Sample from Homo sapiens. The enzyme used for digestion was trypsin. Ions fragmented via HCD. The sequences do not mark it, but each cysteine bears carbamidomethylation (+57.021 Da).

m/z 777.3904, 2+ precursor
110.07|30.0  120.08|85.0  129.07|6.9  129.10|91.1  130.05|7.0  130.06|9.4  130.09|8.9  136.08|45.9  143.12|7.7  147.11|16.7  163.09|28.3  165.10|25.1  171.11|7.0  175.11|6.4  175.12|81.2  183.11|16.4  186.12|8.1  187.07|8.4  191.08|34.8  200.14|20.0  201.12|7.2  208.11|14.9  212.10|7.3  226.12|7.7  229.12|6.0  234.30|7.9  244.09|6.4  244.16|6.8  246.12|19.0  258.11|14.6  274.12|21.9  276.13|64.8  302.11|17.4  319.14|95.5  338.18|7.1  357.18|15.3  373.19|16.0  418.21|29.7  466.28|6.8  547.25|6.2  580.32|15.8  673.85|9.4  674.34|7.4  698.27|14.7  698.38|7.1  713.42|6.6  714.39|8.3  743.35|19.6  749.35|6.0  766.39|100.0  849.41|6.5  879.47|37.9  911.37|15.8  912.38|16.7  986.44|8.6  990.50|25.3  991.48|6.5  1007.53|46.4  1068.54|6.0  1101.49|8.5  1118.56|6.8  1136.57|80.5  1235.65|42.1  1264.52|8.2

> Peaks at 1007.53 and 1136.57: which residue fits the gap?
With a residue mass of 129.04, glutamate (E) matches the gap of 129.04.

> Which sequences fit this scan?
[Carbamyl]-FQVEQIGENKYR
Confidence: confident

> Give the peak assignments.
* 175.12 = y(1)
* 338.18 = y(2)
* 466.28 = y(3)
* 580.32 = y(4)
* 766.39 = y(6)
* 879.47 = y(7)
* 1007.53 = y(8)
* 1136.57 = y(9)
* 1235.65 = y(10)
* 191.08 = b(1)
* 319.14 = b(2)
* 418.21 = b(3)
* 547.25 = b(4)
* 749.35 = y(6)-NH3
* 990.50 = y(8)-NH3
* 1118.56 = y(9)-H2O
* 302.11 = b(2)-NH3
* 163.09 = a(1)
* 143.12 = internal IG-CO
* 171.11 = internal IG
* 187.07 = internal GE
* 201.12 = internal VE-CO
* 229.12 = internal VE
* 244.09 = internal EN
* 258.11 = internal EQ
* 357.18 = internal QVE
* 120.08 = F immonium
* 136.08 = Y immonium

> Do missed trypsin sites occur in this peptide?
missed=1; after K10.

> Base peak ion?
The m/z 766.39 peak is y(6), meaning the last 6 residues (GENKYR), charge 1+.

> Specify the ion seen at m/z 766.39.
m/z 766.39 is labelled y(6), which refers to the last 6 residues (GENKYR), charge 1+.

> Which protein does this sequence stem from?
Microtubule-actin cross-linking factor 1, isoforms 6/7 (MACF1, O94854), residues 3266 to 3277.